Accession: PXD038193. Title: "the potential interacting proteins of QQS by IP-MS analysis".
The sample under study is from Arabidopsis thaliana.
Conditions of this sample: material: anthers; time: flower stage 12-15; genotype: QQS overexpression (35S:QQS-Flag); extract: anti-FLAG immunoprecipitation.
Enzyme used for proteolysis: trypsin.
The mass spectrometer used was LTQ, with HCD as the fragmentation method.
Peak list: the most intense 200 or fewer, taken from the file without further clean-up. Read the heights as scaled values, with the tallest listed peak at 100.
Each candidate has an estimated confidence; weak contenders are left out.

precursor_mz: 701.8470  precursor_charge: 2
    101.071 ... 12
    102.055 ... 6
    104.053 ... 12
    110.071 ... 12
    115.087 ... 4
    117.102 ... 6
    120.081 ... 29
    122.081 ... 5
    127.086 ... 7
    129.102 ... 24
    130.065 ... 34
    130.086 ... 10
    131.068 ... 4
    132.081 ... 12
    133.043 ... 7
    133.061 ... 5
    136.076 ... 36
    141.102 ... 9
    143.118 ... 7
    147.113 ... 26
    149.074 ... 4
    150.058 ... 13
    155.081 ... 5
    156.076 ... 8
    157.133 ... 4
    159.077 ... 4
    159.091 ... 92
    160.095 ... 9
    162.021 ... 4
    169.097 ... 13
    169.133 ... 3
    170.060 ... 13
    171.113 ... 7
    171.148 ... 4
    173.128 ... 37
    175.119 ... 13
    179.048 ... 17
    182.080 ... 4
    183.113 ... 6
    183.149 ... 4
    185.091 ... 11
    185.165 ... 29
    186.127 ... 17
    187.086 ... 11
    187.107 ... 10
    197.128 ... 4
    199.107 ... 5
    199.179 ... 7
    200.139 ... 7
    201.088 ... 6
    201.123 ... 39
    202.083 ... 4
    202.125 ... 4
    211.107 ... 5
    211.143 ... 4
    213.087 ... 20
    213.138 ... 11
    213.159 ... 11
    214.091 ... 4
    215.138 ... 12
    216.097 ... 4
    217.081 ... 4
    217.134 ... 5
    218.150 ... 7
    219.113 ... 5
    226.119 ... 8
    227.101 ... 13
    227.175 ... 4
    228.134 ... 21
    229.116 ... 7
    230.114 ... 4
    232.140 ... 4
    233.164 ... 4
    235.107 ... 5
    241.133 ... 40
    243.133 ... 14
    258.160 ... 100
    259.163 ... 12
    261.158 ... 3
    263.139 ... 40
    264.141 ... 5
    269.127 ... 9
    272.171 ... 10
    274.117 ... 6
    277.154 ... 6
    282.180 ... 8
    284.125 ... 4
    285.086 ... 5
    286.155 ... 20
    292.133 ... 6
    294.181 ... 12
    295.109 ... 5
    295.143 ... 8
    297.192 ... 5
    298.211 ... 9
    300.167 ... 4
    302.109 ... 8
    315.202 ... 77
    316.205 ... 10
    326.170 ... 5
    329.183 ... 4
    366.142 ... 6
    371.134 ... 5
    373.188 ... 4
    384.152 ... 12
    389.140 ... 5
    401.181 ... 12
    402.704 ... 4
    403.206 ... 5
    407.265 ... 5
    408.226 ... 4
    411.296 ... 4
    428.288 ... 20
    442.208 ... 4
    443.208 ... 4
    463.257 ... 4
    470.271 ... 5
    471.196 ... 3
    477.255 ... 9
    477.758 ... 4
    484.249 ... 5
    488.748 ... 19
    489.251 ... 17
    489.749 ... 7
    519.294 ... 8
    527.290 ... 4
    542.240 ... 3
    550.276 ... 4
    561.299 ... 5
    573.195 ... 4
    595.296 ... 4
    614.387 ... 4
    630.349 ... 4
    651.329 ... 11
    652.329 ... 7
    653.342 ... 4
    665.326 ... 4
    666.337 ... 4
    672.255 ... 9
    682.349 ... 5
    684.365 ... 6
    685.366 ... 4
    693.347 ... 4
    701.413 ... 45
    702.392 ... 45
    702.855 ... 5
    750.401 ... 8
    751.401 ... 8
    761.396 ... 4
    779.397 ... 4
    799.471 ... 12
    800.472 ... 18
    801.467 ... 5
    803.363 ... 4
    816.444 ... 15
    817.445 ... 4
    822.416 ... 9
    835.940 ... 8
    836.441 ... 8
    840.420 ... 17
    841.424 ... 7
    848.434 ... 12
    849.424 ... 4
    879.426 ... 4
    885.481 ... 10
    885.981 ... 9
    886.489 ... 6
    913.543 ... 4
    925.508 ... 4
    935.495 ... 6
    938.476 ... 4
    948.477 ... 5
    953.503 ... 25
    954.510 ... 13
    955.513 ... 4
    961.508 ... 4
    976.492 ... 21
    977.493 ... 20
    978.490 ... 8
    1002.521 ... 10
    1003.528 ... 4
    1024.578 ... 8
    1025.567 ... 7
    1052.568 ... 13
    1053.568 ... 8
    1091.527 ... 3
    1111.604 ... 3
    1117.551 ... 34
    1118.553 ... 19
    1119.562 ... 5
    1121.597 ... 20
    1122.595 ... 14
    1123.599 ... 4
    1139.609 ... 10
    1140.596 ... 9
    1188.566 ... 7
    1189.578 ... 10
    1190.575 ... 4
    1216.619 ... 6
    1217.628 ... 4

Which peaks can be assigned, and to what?
- y1, 147.113
- y2, 218.150
- y3, 315.202
- y4, 428.288
- y6, 614.387
- y8, 816.444
- y9, 1002.521
- y10, 1117.551
- y11, 1216.619
- b2, 286.155
- b3, 401.181
- y1-H2O, 129.102
- y1-NH3, 130.086
- y2-H2O, 200.139
- y2-NH3, 201.123
- y3-H2O, 297.192
- y10-H2O++, 550.276
- a2, 258.160
- a3, 373.188
- internal-LPA, 282.180
- immonium W, 159.091
- immonium W 13C, 160.095
- y2-NH3 13C, 202.125
- a2 13C, 259.163
- y3 13C, 316.205
- y8 13C, 817.445
- y9 13C, 1003.528
- y10 13C, 1118.553
- y10 13C2, 1119.562
- y11 13C, 1217.628

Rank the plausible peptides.
1. WVDWDSSVLPAK 0.90

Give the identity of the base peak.
The peak at m/z 258.160 is the ion a2, which here means the first 2 residues (WV), charge 1+, minus CO.

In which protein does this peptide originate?
MtN19-like protein (Q9FLS7), residues 268 to 279 (not unique: other genes encoding it, 4).

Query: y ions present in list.
y1, y2, y3, y4, y6, y8, y9, y10 and y11.

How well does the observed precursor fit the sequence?
Calc. m/z 701.8537, error -9.6 ppm.